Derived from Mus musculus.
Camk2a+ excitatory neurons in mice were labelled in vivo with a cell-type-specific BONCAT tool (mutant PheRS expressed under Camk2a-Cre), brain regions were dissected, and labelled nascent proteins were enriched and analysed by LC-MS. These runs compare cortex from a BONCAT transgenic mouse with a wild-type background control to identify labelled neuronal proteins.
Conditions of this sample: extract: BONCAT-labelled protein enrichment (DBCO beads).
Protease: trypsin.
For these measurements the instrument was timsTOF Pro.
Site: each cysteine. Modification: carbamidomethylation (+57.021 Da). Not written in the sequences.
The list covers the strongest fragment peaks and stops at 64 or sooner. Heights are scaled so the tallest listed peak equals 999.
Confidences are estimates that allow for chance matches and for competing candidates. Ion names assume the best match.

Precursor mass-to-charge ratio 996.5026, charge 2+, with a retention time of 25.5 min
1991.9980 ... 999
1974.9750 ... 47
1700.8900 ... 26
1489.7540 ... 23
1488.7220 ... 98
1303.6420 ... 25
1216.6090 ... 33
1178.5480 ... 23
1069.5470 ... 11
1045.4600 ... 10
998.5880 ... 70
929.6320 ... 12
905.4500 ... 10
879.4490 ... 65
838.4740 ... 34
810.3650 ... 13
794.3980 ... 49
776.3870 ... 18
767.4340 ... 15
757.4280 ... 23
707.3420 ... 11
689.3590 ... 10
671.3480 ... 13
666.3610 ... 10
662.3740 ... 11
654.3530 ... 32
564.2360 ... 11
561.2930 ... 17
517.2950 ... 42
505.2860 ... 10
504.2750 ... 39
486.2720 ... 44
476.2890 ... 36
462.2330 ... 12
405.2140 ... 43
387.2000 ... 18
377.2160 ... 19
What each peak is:
  1991.9980 precursor
  1488.7220 y(13)
  879.4490 y(16)++
  794.3980 y(14)++
  486.2720 b(5)-H2O
  405.2140 b(4)
  517.2950 y(4)
  504.2750 b(5)
  838.4740 y(7)
  1216.6090 y(10)
  654.3530 y(5)
  1303.6420 y(11)
  377.2160 a(4)
  387.2000 b(4)-H2O
  776.3870 b(8)
  767.4340 y(6)
  671.3480 b(7)-H2O
  707.3420 y(12)-H2O++
  1069.5470 y(9)
  689.3590 b(7)
  905.4500 b(9)-H2O
Peptide: SFGLVGQSFCAALHQELK (confident, 99%)
Elemental formula: C89H138N24O26S
Explained intensity: 82%
Bonds covered: 10 of 17
Protein: Gamma-tubulin complex component 3 (Tubgcp3, P58854)
Position in protein: 314-331
Observed mass: 1990.991 Da
Residues whose order the peaks leave open: S1-F2, G3-L4, G6-Q7, C10-A11, Q15-K18